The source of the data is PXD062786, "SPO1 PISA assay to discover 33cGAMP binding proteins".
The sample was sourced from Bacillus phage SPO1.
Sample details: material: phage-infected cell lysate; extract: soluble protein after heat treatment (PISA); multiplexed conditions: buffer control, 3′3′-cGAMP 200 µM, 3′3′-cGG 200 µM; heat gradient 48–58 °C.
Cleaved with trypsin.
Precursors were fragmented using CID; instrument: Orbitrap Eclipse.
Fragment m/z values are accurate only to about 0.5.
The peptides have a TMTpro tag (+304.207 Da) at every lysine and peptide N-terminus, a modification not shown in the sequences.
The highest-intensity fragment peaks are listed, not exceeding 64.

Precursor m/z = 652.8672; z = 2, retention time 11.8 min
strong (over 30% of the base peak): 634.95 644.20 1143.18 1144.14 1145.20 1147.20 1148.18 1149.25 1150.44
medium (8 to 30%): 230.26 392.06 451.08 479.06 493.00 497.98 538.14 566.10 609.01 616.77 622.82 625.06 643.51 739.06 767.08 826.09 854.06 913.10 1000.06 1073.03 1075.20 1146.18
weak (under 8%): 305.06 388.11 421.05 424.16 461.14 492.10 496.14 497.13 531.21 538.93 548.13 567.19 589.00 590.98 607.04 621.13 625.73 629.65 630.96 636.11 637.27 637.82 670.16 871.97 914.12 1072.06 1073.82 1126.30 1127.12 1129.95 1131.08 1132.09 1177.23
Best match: SSSSNSK [90%]
Elemental formula: C41[13C]14H95N11[15N]4O20
Precursor error: -2.3 ppm
Backbone bonds with an ion: 5 of 6
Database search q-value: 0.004
Measured neutral mass: 1303.720 Da
Order taken from the database: S4-N5
Peak labels:
  392.06 b(1)
  451.08 y(1) or a(2)
  461.14 b(2)-H2O
  479.06 b(2)
  538.14 y(2) or a(3)
  548.13 b(3)-H2O
  566.10 b(3)
  567.19 b(3) iso1
  625.06 a(4)
  643.51 parent-H2O++
  739.06 y(4)
  767.08 b(5)
  826.09 y(5)
  854.06 b(6)
  913.10 y(6)
  914.12 y(6) iso1